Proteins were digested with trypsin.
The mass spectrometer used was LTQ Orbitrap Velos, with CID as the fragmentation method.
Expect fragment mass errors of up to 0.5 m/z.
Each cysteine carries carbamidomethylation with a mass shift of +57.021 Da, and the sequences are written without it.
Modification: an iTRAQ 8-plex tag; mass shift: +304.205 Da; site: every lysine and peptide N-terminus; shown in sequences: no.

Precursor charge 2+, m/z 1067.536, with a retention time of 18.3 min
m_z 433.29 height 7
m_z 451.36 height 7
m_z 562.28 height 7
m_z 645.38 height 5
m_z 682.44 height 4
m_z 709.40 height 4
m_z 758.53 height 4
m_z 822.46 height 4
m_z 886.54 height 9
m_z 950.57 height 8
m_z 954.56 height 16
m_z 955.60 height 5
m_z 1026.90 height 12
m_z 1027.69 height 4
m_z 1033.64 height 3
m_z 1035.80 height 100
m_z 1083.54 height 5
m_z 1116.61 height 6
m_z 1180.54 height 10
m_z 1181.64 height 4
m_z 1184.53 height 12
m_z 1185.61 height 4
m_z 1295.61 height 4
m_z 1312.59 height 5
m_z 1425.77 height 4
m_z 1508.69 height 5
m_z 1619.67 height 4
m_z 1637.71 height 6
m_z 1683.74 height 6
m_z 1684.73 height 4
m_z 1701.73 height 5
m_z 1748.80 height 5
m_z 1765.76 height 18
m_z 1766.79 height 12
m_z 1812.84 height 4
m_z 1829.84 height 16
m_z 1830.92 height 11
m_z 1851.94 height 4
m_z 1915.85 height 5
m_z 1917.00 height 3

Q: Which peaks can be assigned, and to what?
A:
451.36 → y1
562.28 → b2
682.44 → y3
709.40 → b3
822.46 → b4
950.57 → b5
954.56 → y6
955.60 → y6+i
1033.64 → b6-H2O
1083.54 → y7
1180.54 → b7
1181.64 → b7+i
1184.53 → y8
1185.61 → y8+i
1295.61 → y9-NH3
1312.59 → y9
1425.77 → y10
1701.73 → y12

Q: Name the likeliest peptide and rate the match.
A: QEM(ox)LQTEGSQCAK
Match confidence: very high

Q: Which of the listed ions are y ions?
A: y1, y3, y6, y7, y8, y9, y10 and y12.

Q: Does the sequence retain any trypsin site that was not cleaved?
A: None were missed.

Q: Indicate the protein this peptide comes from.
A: V-type proton ATPase subunit H (Atp6v1h, A0A8I5ZWI2, Rattus norvegicus), residues 63 to 75.